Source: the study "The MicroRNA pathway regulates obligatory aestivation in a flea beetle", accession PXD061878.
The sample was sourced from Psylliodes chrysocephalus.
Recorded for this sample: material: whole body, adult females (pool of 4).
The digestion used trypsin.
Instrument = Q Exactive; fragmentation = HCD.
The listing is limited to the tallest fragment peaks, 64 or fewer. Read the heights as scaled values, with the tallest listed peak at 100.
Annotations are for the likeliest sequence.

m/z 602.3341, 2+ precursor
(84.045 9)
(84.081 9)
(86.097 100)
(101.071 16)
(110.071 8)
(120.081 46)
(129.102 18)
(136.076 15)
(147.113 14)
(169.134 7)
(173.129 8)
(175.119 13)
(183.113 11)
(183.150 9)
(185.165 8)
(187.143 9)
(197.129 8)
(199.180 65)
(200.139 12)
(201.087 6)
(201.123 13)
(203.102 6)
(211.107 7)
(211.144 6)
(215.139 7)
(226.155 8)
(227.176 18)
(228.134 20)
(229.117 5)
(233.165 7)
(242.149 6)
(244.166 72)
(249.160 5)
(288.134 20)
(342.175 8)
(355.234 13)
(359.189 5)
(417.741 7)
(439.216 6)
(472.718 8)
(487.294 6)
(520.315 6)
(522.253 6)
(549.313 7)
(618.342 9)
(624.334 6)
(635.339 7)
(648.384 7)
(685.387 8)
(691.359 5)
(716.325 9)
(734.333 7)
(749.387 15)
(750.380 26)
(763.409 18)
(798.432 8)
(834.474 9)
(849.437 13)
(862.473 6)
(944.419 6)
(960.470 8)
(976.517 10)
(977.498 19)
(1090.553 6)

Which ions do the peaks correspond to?
86.097 is imm. L/I, 244.166 is y2, 199.180 is a2, 228.134 is int QV, 977.498 is y8, 227.176 is b2, 129.102 is y1-18, 101.071 is imm. Q, 136.076 is imm. Y, 147.113 is y1, 849.437 is y7, 201.123 is int DL-28, 355.234 is b3, 200.139 is int QV-28, 84.045 is imm. Q-17, 84.081 is imm. K-17, 226.155 is y2-18, 960.470 is y8-17, 635.339 is y5, 522.253 is y4, 242.149 is int IQ, 229.117 is int DL, 359.189 is y3

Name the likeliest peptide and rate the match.
LIQVDLYDPK, probability 0.99

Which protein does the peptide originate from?
Lipase domain-containing protein (PSYICH_LOCUS8696, A0A9P0GFC2), residues 44 to 53.

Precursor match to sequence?
That is an error of -0.9 ppm, since the calculated m/z is 602.3346.